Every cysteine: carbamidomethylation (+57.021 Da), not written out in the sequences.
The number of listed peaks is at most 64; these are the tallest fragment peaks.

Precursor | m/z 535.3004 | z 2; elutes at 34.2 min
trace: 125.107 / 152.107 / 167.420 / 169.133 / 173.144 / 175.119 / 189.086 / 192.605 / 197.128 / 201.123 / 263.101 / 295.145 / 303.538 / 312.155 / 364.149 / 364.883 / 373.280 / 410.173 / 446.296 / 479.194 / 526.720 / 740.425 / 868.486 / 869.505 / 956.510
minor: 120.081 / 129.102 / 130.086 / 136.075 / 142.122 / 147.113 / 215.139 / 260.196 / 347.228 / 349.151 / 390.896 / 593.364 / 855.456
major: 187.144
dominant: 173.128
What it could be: {"LTDFFVSLK": 0.99}
Modifications: none | Molecular formula: C52H80N10O14 | Precursor mass error: +0.7 ppm | Bonds covered: 8 of 8 | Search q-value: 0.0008 | Species: Anncaliia algerae | Measured neutral mass: 1068.586 Da
Annotated peaks:
120.081: F immonium
129.102: y1-H2O
130.086: y1-NH3
147.113: y1
173.128: internal-SL-CO
187.144: a2
197.128: b2-H2O
201.123: internal-SL
215.139: b2
260.196: y2
263.101: internal-DF
295.145: internal-FF
312.155: b3-H2O
347.228: y3
364.149: internal-TDF
410.173: internal-DFF
446.296: y4
593.364: y5
740.425: y6
855.456: y7
956.510: y8

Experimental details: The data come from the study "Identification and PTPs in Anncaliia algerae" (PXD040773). The sample comes from Anncaliia algerae. Experimental condition: material: purified polar tubes from germinated spores; extract: total extract: 2.5% SDS with 100 mM DTT. The sample was digested using trypsin. Acquisition: HCD on Q Exactive HF.